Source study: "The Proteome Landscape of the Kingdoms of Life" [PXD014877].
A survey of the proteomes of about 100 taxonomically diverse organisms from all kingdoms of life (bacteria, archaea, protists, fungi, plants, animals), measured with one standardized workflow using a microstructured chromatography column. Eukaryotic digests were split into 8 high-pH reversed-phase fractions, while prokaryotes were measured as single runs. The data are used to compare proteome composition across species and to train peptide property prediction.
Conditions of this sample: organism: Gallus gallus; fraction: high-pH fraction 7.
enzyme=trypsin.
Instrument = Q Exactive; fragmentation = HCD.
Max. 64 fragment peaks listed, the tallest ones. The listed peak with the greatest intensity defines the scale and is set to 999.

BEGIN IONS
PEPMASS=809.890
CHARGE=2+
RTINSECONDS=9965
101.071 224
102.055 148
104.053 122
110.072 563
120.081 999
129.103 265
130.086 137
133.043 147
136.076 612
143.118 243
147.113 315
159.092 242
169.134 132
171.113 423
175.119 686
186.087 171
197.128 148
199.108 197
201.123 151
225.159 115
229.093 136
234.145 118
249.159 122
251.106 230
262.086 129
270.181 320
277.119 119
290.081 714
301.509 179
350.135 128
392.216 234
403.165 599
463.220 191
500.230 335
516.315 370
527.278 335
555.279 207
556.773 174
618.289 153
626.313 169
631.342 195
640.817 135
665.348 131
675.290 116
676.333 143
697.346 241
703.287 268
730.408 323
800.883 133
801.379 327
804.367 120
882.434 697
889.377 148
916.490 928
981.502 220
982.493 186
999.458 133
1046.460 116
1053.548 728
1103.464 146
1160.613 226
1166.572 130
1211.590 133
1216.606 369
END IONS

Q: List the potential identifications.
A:
#1 C(+57.02)ELYHWVDLLDR [99%]

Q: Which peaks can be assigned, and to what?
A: immonium E at 102.055, immonium H at 110.072, a1 at 133.043, immonium Y at 136.076, immonium W at 159.092, y1 at 175.119, a2 at 262.086, b2 at 290.081, b3 at 403.165, y4 at 516.315, y8²⁺ at 527.278, y5 at 631.342, y10²⁺ at 665.348, a5 at 675.290, b5 at 703.287, y6 at 730.408, p-H2O²⁺ at 800.883, p-NH3²⁺ at 801.379, y7 at 916.490, y8 at 1053.548, b8 at 1103.464, y9 at 1216.606

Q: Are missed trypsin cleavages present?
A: Zero.

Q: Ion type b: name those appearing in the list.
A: b2, b3, b5 and b8.

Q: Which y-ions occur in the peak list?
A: y1, y4, y5, y6, y7, y8, y9 and y10.

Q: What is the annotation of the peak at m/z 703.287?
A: It is b5 at m/z 703.287: the first 5 residues (CELYH), charge 1+.